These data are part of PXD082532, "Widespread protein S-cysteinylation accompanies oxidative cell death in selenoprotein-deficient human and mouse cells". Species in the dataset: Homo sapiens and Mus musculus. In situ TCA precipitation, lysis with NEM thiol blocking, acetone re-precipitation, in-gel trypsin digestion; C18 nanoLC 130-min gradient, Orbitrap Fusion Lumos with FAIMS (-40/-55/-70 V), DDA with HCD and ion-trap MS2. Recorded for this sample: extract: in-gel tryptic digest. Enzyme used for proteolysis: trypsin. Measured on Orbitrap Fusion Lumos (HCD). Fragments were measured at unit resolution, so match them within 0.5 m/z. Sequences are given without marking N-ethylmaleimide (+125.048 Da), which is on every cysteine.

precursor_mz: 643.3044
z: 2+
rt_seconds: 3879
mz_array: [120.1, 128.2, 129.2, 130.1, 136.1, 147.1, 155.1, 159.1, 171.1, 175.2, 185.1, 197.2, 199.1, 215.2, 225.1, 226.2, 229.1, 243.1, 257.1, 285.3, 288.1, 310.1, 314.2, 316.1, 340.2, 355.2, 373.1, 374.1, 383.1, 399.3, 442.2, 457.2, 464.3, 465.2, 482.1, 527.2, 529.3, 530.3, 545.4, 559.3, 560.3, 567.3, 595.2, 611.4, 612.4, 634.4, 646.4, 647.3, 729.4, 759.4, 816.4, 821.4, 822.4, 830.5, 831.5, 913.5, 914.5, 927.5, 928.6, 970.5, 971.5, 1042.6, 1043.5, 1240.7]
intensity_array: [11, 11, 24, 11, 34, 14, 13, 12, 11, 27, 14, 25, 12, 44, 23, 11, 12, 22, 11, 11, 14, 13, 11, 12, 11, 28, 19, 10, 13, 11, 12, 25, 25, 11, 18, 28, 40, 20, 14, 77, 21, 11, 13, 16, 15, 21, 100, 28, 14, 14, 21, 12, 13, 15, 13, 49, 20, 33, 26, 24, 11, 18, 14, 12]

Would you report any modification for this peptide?
No modifications to list.

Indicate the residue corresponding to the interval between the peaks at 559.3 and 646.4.
A difference of 87.1 is observed; it matches serine (S), residue mass 87.0.

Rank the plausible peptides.
CSGPGLSPGMVR (confidence 0.99)

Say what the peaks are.
y1 (175.2); a2 (288.1); b2 (316.1); b3-H2O (355.2); b3 (373.1); a4 (442.2); y9++ (457.2); b5 (527.2); y11++ (529.3); y5 (559.3); y5 M+1 (560.3); p-H2O++ (634.4); y6 (646.4); y6 M+1 (647.3); y7 (759.4); y8 (816.4); y9 (913.5); y9 M+1 (914.5); y10 (970.5); y10 M+1 (971.5)

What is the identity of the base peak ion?
Ion: y6. m/z: 646.4. Corresponds to the last 6 residues (SPGMVR), charge 1+.

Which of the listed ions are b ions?
b2, b3 and b5.

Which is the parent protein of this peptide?
Filamin-A (FLNA, P21333, Homo sapiens), residues 1453 to 1464 (other genes whose proteins hold it: 1).